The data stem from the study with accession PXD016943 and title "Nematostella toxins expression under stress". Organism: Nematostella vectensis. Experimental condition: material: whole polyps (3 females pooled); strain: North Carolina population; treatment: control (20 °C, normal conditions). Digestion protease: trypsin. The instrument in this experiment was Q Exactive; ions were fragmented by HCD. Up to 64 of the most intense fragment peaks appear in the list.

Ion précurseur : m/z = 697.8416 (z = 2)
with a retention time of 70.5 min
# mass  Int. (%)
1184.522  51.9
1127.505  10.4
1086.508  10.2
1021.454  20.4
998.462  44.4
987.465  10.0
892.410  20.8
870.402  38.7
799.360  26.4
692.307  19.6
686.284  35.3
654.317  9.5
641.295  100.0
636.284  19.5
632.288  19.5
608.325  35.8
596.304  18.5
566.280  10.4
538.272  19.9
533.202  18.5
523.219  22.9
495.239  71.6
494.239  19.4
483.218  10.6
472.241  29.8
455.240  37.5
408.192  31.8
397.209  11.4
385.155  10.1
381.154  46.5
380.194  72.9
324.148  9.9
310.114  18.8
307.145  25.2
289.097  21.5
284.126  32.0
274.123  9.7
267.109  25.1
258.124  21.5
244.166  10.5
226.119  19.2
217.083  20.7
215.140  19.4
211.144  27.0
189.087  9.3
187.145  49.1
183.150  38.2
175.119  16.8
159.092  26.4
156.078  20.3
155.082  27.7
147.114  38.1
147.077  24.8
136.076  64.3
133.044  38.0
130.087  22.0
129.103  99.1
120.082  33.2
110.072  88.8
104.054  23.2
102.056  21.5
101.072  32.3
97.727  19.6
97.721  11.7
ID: LPGEGAALYDTC(cam)K (0.99)
PTMs: carbamidomethylation on C12 | Chemical formula: C60H95N15O21S | Theoretical neutral mass: 1393.6548 Da | Backbone bonds with an ion: 11 of 12 | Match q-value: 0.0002 | Protein: Phosphoribosylformylglycinamidine synthase (NEMVEDRAFT_v1g79992, A7RFF5) | Protein positions: 794-806 | Organism: Nematostella vectensis
Annotation: 102.056 [immonium E], 129.103 [y1-H2O], 130.087 [y1-NH3], 133.044 [immonium C(cam)], 136.076 [immonium Y], 147.114 [y1], 183.150 [a2], 211.144 [b2], 284.126 [internal PGE], 307.145 [y2], 397.209 [b4], 408.192 [y3], 483.218 [internal PGEGAA], 523.219 [y4], 596.304 [b7], 632.288 [y12-H2O^2], 641.295 [y12^2], 686.284 [y5], 799.360 [y6], 870.402 [y7], 998.462 [y9], 1127.505 [y10], 1184.522 [y11]